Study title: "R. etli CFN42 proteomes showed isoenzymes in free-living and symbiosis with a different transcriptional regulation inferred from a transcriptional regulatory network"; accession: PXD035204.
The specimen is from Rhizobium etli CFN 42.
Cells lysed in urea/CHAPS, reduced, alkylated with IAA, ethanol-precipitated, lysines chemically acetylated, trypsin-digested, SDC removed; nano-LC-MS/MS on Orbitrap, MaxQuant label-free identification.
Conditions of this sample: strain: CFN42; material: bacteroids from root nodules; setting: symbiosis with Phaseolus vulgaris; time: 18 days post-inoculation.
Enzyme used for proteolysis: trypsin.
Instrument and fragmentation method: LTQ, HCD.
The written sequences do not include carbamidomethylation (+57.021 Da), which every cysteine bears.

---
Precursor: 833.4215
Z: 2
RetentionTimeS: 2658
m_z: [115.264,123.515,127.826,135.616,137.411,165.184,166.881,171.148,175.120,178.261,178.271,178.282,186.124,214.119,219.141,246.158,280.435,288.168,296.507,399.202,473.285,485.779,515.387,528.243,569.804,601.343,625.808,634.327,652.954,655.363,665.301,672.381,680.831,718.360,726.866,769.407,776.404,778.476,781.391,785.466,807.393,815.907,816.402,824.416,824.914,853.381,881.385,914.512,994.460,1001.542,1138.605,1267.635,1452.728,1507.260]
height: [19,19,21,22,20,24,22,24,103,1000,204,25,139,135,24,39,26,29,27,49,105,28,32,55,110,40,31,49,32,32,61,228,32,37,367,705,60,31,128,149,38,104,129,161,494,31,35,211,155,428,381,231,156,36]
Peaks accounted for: 175.12 = y1, 186.12 = a2, 214.12 = b2, 246.16 = y2, 399.20 = b4, 473.29 = y5, 528.24 = b5, 569.80 = y11^2, 601.34 = y6, 625.81 = y12-NH3^2, 634.33 = y12^2, 655.36 = y7-NH3, 665.30 = b6, 672.38 = y7, 718.36 = y14-NH3^2, 726.87 = y14^2, 776.40 = y15^2, 785.47 = y8, 824.42 = precursor-H2O^2, 824.91 = precursor-NH3^2, 853.38 = a8, 881.39 = b8, 914.51 = y9, 994.46 = b9, 1001.54 = y10, 1138.61 = y11, 1267.64 = y12, 1452.73 = y14
Suggested sequence: NVGQEHSEIAQGAVAR - 0.99
Mods: none
Elemental formula: C68H112N24O25
Calculated mass: 1664.8230 Da
Precursor error: +3.2 ppm
Explained intensity: 59%
Backbone bonds with an ion: 12 of 15
Order taken from the database: G3-Q4, G12-V14